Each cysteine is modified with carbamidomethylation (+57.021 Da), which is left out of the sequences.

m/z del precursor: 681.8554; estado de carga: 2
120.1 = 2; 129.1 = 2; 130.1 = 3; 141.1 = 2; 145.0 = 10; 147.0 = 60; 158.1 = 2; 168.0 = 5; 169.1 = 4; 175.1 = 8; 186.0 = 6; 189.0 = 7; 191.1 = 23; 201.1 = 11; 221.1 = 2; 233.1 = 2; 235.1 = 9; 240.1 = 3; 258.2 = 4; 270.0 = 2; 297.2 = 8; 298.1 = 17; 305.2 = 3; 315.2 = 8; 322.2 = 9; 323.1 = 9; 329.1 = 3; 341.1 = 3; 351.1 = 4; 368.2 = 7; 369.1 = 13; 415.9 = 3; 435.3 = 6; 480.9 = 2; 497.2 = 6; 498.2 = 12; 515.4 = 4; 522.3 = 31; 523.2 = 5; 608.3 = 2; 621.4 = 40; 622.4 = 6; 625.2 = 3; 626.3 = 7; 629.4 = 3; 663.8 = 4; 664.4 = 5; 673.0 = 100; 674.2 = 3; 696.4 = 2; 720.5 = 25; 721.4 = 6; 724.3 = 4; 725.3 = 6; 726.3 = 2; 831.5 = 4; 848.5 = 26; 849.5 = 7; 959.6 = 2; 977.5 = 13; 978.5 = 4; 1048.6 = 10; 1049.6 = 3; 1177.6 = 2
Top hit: QGEAEQVVSLFR (confidence 99%)
PTMs: none | Chemical formula: C59H95N17O20 | Monoisotopic mass: 1361.6939 Da | Precursor mass error: +1.7 ppm | Bond coverage: 10 of 11 | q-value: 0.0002 | Residues whose order the peaks leave open: Q1-G2
Fragment annotation:
m/z 120.1: F immonium
m/z 168.0: b2-H2O
m/z 175.1: y1
m/z 186.0: b2
m/z 297.2: b3-H2O
m/z 298.1: b3-NH3
m/z 305.2: y2-NH3
m/z 315.2: b3
m/z 322.2: y2
m/z 368.2: b4-H2O
m/z 369.1: b4-NH3
m/z 435.3: y3
m/z 497.2: b5-H2O
m/z 498.2: b5-NH3
m/z 515.4: b5
m/z 522.3: y4
m/z 523.2: y4 isotope
m/z 621.4: y5
m/z 622.4: y5 isotope
m/z 625.2: b6-H2O
m/z 626.3: b6-NH3
m/z 673.0: precursor-H2O++
m/z 720.5: y6
m/z 721.4: y6 isotope
m/z 724.3: b7-H2O
m/z 725.3: b7-NH3
m/z 726.3: b7-NH3 isotope
m/z 831.5: y7-NH3
m/z 848.5: y7
m/z 849.5: y7 isotope
m/z 959.6: y8-H2O
m/z 977.5: y8
m/z 978.5: y8 isotope
m/z 1048.6: y9
m/z 1049.6: y9 isotope
m/z 1177.6: y10

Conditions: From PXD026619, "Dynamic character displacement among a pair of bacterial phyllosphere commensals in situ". Species in the dataset: Rhizobium sp. Leaf68 and Sphingomonas sp. Leaf257. Digested with trypsin. Note that the data were acquired on Orbitrap Fusion with HCD fragmentation. Low-resolution MS/MS; allow 0.5 m/z on fragment masses.